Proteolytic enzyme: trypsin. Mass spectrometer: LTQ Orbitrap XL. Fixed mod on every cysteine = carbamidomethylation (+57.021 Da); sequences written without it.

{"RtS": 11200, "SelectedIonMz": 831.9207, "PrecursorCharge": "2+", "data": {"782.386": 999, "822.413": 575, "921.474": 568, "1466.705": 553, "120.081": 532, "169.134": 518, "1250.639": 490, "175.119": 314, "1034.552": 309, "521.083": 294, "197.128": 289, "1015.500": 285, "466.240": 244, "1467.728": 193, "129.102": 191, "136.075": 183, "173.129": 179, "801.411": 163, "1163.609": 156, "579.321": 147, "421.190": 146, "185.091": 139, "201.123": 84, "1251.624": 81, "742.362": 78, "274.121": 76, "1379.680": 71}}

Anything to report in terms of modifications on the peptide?
No, there is none to report.

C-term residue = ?
Arginine (R)

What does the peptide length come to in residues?
Length: 15 residues.

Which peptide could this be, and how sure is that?
VPSESELVNELGFSR
Confidence in the match: 99%

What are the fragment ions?
175.119 y1 | 466.240 y4 | 579.321 y5 | 822.413 y7 | 921.474 y8 | 1034.552 y9 | 1163.609 y10 | 1250.639 y11 | 1379.680 y12 | 1466.705 y13 | 782.386 y14 2+ | 197.128 b2 | 742.362 b7 | 169.134 a2 | 185.091 int. PS | 120.081 immonium F

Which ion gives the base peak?
The peak at m/z 782.386 comes from y14 2+, that is, the last 14 residues (PSESELVNELGFSR), charge 2+.

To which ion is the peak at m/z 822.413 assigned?
The annotation at m/z 822.413 is y7, which stands for the last 7 residues (NELGFSR), charge 1+.

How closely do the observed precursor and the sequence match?
The theoretical value, m/z 831.9203, yields a relative error of +0.5 ppm.